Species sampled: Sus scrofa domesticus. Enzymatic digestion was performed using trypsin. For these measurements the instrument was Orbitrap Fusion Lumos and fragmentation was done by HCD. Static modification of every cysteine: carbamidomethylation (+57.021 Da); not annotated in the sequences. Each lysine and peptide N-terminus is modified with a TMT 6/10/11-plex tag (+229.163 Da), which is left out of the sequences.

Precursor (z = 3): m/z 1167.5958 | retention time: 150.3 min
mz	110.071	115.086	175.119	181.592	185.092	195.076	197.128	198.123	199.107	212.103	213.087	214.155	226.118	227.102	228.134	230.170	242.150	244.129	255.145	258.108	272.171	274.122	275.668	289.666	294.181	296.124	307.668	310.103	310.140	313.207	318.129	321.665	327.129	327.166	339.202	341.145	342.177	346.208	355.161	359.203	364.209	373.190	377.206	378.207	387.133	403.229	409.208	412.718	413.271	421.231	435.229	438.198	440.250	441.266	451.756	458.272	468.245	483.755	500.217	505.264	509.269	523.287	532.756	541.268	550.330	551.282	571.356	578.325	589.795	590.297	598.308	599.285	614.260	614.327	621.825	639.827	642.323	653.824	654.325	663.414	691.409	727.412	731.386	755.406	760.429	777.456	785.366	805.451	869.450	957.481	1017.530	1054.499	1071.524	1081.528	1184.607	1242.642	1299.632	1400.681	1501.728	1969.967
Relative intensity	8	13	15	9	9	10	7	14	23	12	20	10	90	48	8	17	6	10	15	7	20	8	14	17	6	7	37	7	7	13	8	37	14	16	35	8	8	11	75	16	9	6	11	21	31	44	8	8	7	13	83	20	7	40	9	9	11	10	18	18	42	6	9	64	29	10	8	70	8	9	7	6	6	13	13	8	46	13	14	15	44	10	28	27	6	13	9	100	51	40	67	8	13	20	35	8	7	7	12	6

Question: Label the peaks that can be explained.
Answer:
805.451 → b5-CH4SO
435.229 → b5++
355.161 → int(PEQ)
578.325 → b3-CH4SO
1017.530 → b7-CH4SO
541.268 → b7++
869.450 → b5
642.323 → b3
691.409 → b4-CH4SO
441.266 → b2-CH4SO
957.481 → y8
321.665 → b3++
1184.607 → y10
339.202 → int(PQL)
387.133 → int(PEC)
731.386 → y6
755.406 → b4
378.207 → b4++
438.198 → int(PDPQ)
1081.528 → b7
272.171 → y2
500.217 → int(PECL)
505.264 → b2
230.170 → intact tag
359.203 → y3
175.119 → y1
255.145 → y2-NH3
327.129 → int(NPD)
654.325 → b9++ M+1
1071.524 → y9
653.824 → b9++
614.327 → a3
1501.728 → y13
468.245 → int(IPEQ)
377.206 → b1
483.755 → b6++
551.282 → int(PDPQL)
727.412 → a4
532.756 → b7-NH3++
590.297 → b8++ M+1
458.272 → y4
589.795 → b8++
341.145 → int(DPQ)
110.071 → immonium H
318.129 → int(TTD)
571.356 → y5
1242.642 → b9-CH4SO
1054.499 → y9-NH3
342.177 → y3-NH3
1299.632 → y11
310.140 → int(PDP)
1400.681 → y12
599.285 → int(PECLV)
373.190 → int(CLV)

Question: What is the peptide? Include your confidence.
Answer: M(+15.99)QHLNPDPQLIPEQITTDINPECLVSPR
Confidence: 0.99

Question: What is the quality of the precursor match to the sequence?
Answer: Compared with the calculated m/z (1167.5954), the error amounts to +0.4 ppm.

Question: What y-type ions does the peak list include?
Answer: y1, y2, y3, y4, y5, y6, y8, y9, y10, y11, y12 and y13.